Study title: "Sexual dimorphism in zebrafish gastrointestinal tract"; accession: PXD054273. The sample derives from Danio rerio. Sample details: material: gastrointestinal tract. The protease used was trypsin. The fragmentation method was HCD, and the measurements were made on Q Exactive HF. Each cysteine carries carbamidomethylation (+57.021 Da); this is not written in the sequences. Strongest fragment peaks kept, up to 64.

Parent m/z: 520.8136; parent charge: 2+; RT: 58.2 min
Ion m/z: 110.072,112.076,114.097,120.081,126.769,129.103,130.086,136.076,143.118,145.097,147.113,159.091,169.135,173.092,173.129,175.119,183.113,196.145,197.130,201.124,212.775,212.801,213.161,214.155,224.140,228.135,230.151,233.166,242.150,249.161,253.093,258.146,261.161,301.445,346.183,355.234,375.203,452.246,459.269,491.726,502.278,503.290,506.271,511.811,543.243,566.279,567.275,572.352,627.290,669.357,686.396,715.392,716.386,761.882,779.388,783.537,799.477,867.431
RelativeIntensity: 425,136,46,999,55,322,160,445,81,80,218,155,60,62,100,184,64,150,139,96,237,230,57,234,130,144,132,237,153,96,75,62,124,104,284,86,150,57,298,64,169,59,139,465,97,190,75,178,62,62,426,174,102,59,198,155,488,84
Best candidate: QLLNLLGNR 0.99
Modifications: none; Elemental formula: C45H81N15O13; Mass error: -1.1 ppm; Intensity explained: 29%; Bonds covered: 6 of 8; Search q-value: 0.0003; Protein: Apolipoprotein Bb, tandem duplicate 1 isoform X1 (apobb.1, A0A8M2B7H0); Location: 2171-2179; Taxon: Danio rerio; Residues whose order the peaks leave open: Q1-L2, G7-N8
Matched peaks: 175.119 (y1), 214.155 (a2), 224.140 (b2-H2O), 242.150 (b2), 346.183 (y3), 355.234 (b3), 452.246 (b4-NH3), 459.269 (y4), 511.811 (parent-H2O++), 572.352 (y5), 686.396 (y6), 799.477 (y7)